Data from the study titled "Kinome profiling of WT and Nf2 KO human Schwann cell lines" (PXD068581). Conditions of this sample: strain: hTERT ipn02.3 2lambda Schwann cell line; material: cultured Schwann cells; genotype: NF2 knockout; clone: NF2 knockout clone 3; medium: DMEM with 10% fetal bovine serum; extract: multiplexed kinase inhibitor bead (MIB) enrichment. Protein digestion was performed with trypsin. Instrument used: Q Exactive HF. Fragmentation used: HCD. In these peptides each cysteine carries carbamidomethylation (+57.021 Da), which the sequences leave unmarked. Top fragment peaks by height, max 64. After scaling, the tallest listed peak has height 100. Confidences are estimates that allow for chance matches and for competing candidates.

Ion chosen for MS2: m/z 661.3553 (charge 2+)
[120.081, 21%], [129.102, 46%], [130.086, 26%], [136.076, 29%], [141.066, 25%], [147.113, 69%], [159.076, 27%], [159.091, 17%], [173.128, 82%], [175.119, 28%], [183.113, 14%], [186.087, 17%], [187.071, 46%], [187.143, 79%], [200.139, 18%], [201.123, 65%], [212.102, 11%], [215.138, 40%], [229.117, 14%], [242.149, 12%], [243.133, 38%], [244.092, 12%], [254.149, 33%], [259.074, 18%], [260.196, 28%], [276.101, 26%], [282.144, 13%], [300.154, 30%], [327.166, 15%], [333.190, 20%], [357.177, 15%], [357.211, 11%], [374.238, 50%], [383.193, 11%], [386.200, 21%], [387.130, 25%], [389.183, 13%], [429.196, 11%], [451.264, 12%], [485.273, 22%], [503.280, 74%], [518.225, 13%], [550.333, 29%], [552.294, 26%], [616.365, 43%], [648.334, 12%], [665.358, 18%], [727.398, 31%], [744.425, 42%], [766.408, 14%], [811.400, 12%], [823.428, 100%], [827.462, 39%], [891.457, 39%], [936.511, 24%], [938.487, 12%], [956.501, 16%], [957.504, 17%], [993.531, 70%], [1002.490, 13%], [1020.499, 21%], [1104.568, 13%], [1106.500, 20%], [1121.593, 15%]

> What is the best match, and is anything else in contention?
SLQGIGTDVYLR
How sure: 0.99
Not ruled out: none found

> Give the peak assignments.
imm(Y) = 136.076; a2 = 173.128; y1 = 175.119; b2-H2O = 183.113; b2 = 201.123; b4 = 386.200; y3 = 451.264; y4 = 550.333; y10-H2O²⁺ = 552.294; y5-NH3 = 648.334; y5 = 665.358; y6 = 766.408; y7 = 823.428; y8 = 936.511; y9 = 993.531; y10-NH3 = 1104.568; y10 = 1121.593

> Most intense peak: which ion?
What appears at m/z 823.428 is y7, namely the last 7 residues (GTDVYLR), charge 1+.

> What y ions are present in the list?
y1, y3, y4, y5, y6, y7, y8, y9 and y10.

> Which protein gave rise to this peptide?
Branched-chain alpha-ketoacid dehydrogenase kinase (BCKDK, O14874), residues 388 to 399.

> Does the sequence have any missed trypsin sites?
No missed cleavages.